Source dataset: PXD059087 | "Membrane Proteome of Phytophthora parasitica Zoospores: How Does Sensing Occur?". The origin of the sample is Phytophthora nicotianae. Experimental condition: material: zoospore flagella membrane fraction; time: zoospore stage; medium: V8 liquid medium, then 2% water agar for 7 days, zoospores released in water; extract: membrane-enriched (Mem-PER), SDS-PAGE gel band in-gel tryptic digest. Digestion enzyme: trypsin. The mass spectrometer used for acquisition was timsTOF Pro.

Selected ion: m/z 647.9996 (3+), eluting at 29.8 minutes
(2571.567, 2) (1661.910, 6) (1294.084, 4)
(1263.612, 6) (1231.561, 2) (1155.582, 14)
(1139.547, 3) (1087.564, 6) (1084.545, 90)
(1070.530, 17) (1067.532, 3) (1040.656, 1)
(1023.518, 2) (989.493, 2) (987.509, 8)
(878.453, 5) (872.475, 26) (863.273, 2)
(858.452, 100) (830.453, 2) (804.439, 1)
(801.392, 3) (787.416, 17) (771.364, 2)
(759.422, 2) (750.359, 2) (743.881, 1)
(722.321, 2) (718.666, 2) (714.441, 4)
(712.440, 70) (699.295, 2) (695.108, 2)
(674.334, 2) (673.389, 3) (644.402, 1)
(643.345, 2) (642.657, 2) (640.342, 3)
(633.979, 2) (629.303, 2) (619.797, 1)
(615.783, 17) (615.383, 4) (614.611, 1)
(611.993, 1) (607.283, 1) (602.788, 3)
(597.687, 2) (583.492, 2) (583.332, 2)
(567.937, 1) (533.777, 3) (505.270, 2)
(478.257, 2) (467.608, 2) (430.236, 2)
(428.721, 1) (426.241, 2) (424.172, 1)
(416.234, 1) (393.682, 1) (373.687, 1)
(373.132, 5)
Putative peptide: GELRPSFAPDC(cam)PDVILR (near certain)
Mods: carbamidomethylation on C11 | Formula: C85H136N24O26S | Calculated mass: 1940.9778 Da | Precursor error: -0.4 ppm | Explained intensity: 80% | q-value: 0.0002 | Precursor neutral mass: 1940.977 Da | Order taken from the database: G1-E2, L3-R4, P5-S6, D13-V14, I15-R17
Identified fragments:
858.452 b8
1084.545 y9
712.440 y6
872.475 y7
1070.530 b10
615.783 b11 2+
787.416 b7
1155.582 y10
987.509 y8
878.453 y15 2+
615.383 y5
533.777 y9-H2O 2+
640.342 b6
1067.532 y9-NH3
830.453 a8
759.422 a7
771.364 b14 2+
478.257 b9 2+
743.881 y13 2+
607.283 b11-NH3 2+